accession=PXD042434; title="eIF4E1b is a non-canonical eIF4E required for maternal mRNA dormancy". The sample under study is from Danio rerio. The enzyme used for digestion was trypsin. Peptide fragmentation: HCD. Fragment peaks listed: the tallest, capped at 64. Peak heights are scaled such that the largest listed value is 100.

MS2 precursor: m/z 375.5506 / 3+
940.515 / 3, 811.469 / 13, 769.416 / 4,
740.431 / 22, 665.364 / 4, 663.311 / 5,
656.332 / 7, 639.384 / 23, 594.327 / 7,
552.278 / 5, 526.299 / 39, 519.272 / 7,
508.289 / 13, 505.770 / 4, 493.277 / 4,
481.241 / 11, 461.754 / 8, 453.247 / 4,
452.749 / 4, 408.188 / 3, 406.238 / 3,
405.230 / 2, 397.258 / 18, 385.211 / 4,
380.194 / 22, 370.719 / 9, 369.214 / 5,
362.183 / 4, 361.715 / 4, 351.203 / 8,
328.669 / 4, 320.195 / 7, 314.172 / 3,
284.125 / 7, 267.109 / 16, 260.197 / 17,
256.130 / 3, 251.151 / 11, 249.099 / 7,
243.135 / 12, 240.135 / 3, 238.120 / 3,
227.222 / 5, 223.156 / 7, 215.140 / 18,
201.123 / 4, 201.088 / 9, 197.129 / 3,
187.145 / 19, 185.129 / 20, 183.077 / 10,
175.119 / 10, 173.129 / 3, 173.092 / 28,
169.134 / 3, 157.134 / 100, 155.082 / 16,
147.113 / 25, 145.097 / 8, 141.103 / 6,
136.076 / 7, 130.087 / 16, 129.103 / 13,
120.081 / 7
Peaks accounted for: y1-H2O 129.103, y1-NH3 130.087, internal-AT-CO 145.097, y1 147.113, internal-AT-H2O 155.082, a2 157.134, internal-AT 173.092, internal-EA-H2O 183.077, b2 185.129, internal-TI-CO 187.145, internal-TI-H2O 197.129, internal-EA 201.088, internal-TI 215.140, internal-HI-CO 223.156, internal-LE 243.135, internal-EH-H2O 249.099, internal-HI 251.151, y2 260.197, internal-EH 267.109, b3 314.172, y5++ 320.195, y6-H2O++ 361.715, internal-IEH-H2O 362.183, y6++ 370.719, internal-IEH 380.194, b4 385.211, y3 397.258, y7++ 406.238, y8-H2O++ 461.754, internal-TIEH 481.241, internal-IEHI 493.277, y4-H2O 508.289, y4 526.299, y5 639.384, y6 740.431, y7 811.469, y8 940.515
Call: ALEATIEHIK - 0.99
Formula: C50H85N13O16 | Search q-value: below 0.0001 | Observed mass: 1123.630 Da